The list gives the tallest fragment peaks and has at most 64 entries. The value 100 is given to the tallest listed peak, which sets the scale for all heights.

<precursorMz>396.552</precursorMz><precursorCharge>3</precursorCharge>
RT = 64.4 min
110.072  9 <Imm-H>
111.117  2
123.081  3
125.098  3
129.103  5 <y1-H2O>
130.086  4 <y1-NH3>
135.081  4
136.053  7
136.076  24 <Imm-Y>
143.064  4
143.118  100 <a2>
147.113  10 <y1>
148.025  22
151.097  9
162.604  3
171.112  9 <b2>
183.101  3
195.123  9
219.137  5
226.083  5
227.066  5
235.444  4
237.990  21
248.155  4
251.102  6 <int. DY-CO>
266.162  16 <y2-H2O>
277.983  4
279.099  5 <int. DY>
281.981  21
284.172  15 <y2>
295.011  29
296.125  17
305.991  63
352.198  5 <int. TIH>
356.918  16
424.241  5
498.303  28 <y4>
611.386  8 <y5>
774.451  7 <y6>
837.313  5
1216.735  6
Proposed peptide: GLQDYLTIHK, 0.99
Modifications: none
Theoretical neutral mass: 1186.6346 Da
Matched intensity: 47%
Residues whose order the peaks leave open: G1-L2, Q3-D4, T7-I8

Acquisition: In terms of species, the sample is from Homo sapiens. Proteins were digested with trypsin. The data were collected using HCD fragmentation.